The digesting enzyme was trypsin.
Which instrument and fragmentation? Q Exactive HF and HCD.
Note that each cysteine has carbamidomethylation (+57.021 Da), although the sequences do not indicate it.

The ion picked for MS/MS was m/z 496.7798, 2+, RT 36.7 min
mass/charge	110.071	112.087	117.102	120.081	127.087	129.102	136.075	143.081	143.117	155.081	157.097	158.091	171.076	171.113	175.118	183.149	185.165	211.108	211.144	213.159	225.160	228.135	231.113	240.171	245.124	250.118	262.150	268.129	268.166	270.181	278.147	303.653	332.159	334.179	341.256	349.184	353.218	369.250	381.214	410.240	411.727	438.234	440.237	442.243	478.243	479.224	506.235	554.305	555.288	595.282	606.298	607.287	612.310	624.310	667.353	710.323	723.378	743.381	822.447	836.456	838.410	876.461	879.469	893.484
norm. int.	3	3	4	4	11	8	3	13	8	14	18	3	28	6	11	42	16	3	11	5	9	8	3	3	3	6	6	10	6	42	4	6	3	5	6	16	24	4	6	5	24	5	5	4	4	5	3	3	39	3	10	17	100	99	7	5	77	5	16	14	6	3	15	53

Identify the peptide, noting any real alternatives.
VGLVQFSSR (prob. 0.99)

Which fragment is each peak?
112.087 is imm R-NH3, 120.081 is imm F, 129.102 is a2, 143.117 is GL-CO internal, 157.097 is b2, 158.091 is y1-NH3, 171.113 is GL internal, 175.118 is y1, 185.165 is LV-CO internal, 213.159 is LV internal, 228.135 is VQ internal, 245.124 is y2-NH3, 262.150 is y2, 270.181 is b3, 303.653 is y5-H2O^2, 332.159 is y3-NH3, 341.256 is a4, 349.184 is y3, 369.250 is b4, 438.234 is y8-H2O^2, 478.243 is y4-H2O, 479.224 is y4-NH3, 606.298 is y5-H2O, 607.287 is y5-NH3, 624.310 is y5, 723.378 is y6, 836.456 is y7, 876.461 is y8-NH3, 893.484 is y8

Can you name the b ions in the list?
b2, b3 and b4.

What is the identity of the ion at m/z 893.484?
That's y8 at m/z 893.484, in other words the last 8 residues (GLVQFSSR), charge 1+.